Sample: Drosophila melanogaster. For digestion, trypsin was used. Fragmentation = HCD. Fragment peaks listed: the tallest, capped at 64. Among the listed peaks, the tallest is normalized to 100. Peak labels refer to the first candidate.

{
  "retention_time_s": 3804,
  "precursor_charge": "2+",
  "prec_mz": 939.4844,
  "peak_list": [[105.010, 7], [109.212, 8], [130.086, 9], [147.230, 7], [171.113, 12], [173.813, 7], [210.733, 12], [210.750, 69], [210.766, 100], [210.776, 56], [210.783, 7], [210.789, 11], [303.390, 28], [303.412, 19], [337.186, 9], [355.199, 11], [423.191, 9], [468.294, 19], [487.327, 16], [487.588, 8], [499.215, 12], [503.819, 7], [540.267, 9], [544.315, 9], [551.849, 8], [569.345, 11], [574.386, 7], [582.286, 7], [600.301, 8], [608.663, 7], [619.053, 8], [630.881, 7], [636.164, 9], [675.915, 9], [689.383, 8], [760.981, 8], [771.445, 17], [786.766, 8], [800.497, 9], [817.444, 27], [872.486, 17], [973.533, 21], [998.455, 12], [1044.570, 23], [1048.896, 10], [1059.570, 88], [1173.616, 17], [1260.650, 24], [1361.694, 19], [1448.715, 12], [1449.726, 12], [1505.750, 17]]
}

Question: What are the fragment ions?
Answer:
468.294	y4
569.345	y5
771.445	y7
872.486	y8
973.533	y9
1044.570	y10
1173.616	y11
1260.650	y12
1361.694	y13
1448.715	y14
1505.750	y15
171.113	b2
355.199	b4-H2O
600.301	b7-H2O
1449.726	y14 isotope

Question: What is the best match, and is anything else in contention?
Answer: AVTTGSTSEATTTTTPVPR - 0.99

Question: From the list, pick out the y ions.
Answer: y4, y5, y7, y8, y9, y10, y11, y12, y13, y14 and y15.

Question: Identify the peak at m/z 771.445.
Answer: The m/z 771.445 peak is y7, meaning the last 7 residues (TTTPVPR), charge 1+.